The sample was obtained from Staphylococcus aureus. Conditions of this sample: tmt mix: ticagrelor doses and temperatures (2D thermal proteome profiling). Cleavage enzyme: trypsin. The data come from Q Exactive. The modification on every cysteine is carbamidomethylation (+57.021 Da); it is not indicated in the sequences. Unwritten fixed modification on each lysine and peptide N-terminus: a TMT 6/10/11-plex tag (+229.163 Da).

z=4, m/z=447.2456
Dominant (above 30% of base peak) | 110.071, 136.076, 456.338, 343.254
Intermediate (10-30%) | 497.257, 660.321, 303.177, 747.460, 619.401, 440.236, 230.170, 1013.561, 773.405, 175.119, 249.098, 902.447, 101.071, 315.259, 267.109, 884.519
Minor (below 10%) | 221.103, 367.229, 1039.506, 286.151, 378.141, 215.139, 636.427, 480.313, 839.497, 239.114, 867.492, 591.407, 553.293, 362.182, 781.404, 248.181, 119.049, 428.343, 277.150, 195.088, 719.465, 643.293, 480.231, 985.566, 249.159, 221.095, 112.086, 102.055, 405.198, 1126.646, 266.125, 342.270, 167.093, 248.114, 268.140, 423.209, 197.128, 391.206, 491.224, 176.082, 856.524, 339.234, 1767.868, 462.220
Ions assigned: 175.12 (y_1), 303.18 (y_2), 440.24 (y_3), 497.26 (y_4), 660.32 (y_5), 773.41 (y_6), 902.45 (y_7), 1039.51 (y_8), 343.25 (b_1), 456.34 (b_2), 619.40 (b_3), 747.46 (b_4), 884.52 (b_5), 1013.56 (b_6), 1126.65 (b_7), 286.15 (y_2-NH3), 423.21 (y_3-NH3), 480.23 (y_4-NH3), 643.29 (y_5-NH3), 867.49 (b_5-NH3), 315.26 (a_1), 428.34 (a_2), 591.41 (a_3), 719.47 (a_4), 856.52 (a_5), 985.57 (a_6), 167.09 (GH-CO internal), 195.09 (GH internal), 239.11 (HE-CO internal), 249.10 (HE-H2O internal), 266.13 (QH internal), 267.11 (HE internal), 101.07 (imm. Q), 102.06 (imm. E), 110.07 (imm. H), 112.09 (imm. R-NH3), 136.08 (imm. Y), 230.17 (tag ion)
Ranking: {"ILYQHELYGHQR": "near certain"}
Molecular formula: C79[13C]4H125N22[15N]O21
Mass error: +0.4 ppm
Share of listed intensity explained: 85%
Bond coverage: 11 of 11
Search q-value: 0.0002
Observed mass: 1784.953 Da